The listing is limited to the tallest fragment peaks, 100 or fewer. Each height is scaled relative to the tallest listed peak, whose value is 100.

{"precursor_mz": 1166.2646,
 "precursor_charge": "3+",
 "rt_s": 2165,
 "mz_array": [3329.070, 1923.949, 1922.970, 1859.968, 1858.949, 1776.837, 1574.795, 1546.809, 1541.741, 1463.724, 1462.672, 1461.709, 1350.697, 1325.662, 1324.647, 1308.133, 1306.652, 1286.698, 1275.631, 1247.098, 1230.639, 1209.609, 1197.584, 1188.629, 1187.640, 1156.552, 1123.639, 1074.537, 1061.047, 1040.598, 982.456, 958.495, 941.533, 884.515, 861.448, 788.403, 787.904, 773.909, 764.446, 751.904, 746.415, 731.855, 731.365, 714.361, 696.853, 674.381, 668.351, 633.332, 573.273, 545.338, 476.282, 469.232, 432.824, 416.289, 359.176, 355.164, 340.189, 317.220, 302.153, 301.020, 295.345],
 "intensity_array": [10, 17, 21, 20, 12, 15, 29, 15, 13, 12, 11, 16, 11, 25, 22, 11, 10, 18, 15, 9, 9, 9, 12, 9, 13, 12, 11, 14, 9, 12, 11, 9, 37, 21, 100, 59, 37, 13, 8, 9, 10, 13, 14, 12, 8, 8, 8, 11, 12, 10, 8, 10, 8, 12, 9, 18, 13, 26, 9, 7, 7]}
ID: SFREILDGKYDHLPEQAFYM(ox)VGPIEEVVAK - high, 90%
Modified residues: oxidation on M20
Elemental formula: C160H242N38O48S
Intensity explained: 63%
Protein match: ATP synthase subunit beta (atpD, A0A0K2G7Z8)
Residues: 443-472
Neutral mass: 3495.772 Da
Order not fixed by the main ion series: S1-I5, G8-Y10, P14-F18, P23-I24, V28-K30
Assigned peaks: [(861.448, "b7"), (788.403, "b13(2+) isotope"), (941.533, "y9"), (787.904, "b13(2+)"), (1574.795, "b13"), (317.220, "y3"), (1325.662, "b11 isotope"), (1324.647, "b11"), (884.515, "y8"), (1922.970, "y17"), (355.164, "PEQ internal"), (1286.698, "y12-CH4SO"), (1461.709, "b12"), (1546.809, "a13"), (731.365, "b12(2+)"), (1187.640, "y11"), (340.189, "LPE internal"), (416.289, "y4"), (1040.598, "y10"), (1123.639, "y11-CH4SO"), (1350.697, "y12"), (633.332, "b5"), (746.415, "b6"), (1306.652, "b11-H2O"), (545.338, "y5"), (469.232, "PIEE internal"), (1209.609, "b10"), (674.381, "y6")]

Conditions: Species of origin: Nitrospira moscoviensis. The sample: strain: M-1; genome: NZ_CP011801.1; material: cells; medium: NOB mineral salts medium with nitrite; setting: membrane bioreactor, steady state; extract: membrane protein fraction (DDM solubilised). The protease used was trypsin. Measurements were performed with Q Exactive as the instrument.